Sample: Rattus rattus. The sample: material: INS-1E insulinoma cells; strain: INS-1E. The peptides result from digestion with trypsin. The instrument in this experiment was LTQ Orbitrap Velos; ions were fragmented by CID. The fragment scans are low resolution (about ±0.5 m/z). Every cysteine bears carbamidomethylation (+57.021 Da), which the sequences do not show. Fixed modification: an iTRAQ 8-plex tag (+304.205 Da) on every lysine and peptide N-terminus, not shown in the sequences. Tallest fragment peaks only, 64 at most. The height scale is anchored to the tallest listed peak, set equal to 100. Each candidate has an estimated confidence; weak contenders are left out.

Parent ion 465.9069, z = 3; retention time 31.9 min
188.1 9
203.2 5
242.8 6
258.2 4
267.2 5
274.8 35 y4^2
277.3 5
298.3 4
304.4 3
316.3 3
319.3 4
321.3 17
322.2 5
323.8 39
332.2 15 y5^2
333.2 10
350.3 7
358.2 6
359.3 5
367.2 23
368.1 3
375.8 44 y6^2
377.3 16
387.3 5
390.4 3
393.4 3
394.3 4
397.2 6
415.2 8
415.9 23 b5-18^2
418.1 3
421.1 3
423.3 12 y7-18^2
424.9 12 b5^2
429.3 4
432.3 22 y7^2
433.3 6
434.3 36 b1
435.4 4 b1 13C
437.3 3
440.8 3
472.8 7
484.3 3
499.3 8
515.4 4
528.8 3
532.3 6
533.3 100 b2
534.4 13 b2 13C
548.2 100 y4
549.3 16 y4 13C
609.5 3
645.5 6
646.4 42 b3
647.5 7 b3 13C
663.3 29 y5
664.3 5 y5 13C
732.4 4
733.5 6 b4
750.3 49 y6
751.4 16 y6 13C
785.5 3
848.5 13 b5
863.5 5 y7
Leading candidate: EVLSDPEM[Oxidation]R [firm, 99%]
Modifications: oxidation on M8
Calculated monoisotopic mass: 1394.7018 Da
Error: -2.1 ppm
Matched intensity: 68%
From protein: DnaJ homolog subfamily C member 3 (Dnajc3, Q9R0T3)
Residues the ladder does not order: P6-R9